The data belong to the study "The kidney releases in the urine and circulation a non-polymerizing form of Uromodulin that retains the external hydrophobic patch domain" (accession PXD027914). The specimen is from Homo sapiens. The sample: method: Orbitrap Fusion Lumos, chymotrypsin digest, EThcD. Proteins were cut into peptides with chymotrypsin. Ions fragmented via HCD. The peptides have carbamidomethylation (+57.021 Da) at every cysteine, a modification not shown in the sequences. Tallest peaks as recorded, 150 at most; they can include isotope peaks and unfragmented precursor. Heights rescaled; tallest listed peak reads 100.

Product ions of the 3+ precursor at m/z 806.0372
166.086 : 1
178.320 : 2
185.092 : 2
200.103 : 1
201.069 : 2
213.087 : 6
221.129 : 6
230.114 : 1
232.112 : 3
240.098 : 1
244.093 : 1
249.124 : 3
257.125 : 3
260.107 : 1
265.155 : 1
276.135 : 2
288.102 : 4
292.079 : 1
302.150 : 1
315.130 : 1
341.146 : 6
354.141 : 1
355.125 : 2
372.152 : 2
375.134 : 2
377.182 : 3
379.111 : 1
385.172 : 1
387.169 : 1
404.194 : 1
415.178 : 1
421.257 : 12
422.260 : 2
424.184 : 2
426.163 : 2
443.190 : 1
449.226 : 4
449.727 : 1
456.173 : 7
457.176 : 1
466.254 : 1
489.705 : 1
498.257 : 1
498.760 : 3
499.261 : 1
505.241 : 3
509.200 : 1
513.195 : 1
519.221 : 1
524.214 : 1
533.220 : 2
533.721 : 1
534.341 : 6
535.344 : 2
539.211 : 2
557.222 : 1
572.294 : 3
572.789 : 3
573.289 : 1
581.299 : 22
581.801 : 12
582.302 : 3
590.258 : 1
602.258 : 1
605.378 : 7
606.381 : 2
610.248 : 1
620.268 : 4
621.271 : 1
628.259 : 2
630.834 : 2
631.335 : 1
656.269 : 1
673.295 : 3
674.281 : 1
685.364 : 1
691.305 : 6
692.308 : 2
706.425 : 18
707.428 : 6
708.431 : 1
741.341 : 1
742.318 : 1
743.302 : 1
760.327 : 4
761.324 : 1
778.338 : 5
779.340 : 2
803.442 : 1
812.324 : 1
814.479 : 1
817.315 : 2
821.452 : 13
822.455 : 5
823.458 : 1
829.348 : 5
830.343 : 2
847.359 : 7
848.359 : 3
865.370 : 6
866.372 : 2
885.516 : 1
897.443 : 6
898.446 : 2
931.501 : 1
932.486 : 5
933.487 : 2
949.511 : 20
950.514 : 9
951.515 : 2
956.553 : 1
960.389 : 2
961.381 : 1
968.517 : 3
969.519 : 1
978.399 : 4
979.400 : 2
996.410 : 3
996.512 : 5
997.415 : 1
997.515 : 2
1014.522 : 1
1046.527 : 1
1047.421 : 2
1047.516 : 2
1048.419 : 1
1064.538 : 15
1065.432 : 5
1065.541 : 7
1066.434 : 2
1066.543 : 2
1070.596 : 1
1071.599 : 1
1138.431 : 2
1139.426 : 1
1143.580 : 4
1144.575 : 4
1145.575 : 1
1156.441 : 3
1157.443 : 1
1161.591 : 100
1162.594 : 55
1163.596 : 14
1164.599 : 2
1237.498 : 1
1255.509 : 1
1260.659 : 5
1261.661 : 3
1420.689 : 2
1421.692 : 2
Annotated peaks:
ion	m/z
y1	166.086
PD-CO internal	185.092
PD internal	213.087
a2	221.129
CV-CO internal	232.112
QN(deam) internal	244.093
b2	249.124
QQ internal	257.125
CV internal	260.107
y2	265.155
FQ internal	276.135
MC internal	292.079
QN(deam)A internal	315.130
PDQ internal	341.146
QQN(deam) internal	372.152
b3	377.182
SMC internal	379.111
FQQ internal	404.194
y3	421.257
y3 isotope	422.260
QQN(deam)A internal	443.190
PDQD internal	456.173
PDQD internal isotope	457.176
y8-H2O++	466.254
b4	505.241
FQQN(deam) internal	519.221
y4	534.341
y4 isotope	535.344
PDQDT internal	557.222
y10-H2O++	572.294
y10-NH3++	572.789
y10-NH3++ isotope	573.289
y10++	581.299
y10++ isotope	581.801
y10++ 2nd isotope	582.302
b5-H2O	602.258
y5	605.378
y5 isotope	606.381
b5	620.268
b5 isotope	621.271
PDQDTA internal	628.259
y11++	630.834
y11++ isotope	631.335
b6-H2O	673.295
b6-NH3	674.281
b6	691.305
b6 isotope	692.308
y6	706.425
y6 isotope	707.428
y6 2nd isotope	708.431
b7-H2O	760.327
b7-H2O isotope	761.324
b7	778.338
b7 isotope	779.340
y7-H2O	803.442
y7	821.452
y7 isotope	822.455
y7 2nd isotope	823.458
b8-H2O	847.359
b8-H2O isotope	848.359
b8	865.370
b8 isotope	866.372
y8-H2O	931.501
y8-NH3	932.486
y8-NH3 isotope	933.487
y8	949.511
y8 isotope	950.514
y8 2nd isotope	951.515
b9-H2O	978.399
b9-H2O isotope	979.400
b9	996.410
b9 isotope	997.415
y9-H2O	1046.527
y9-NH3	1047.516
y9	1064.538
y9 isotope	1065.541
y9 2nd isotope	1066.543
b10-H2O	1138.431
b10-H2O isotope	1139.426
y10-H2O	1143.580
y10-H2O isotope	1144.575
y10-H2O 2nd isotope	1145.575
b10	1156.441
b10 isotope	1157.443
y10	1161.591
y10 isotope	1162.594
y10 2nd isotope	1163.596
y10 3rd isotope	1164.599
b11-H2O	1237.498
b11	1255.509
y11	1260.659
y11 isotope	1261.661
y12	1420.689
y12 isotope	1421.692
First choice: TFQQN(deam)ASSMCVPDQDTAIRVF
Estimated confidence: 95%
Alternative assignments: none found
PTMs: deamidation on N5
Calculated monoisotopic mass: 2415.0835 Da
Error: +2.6 ppm
Explained intensity: 84%
Bond coverage: 19 of 20
Measured neutral mass: 2415.090 Da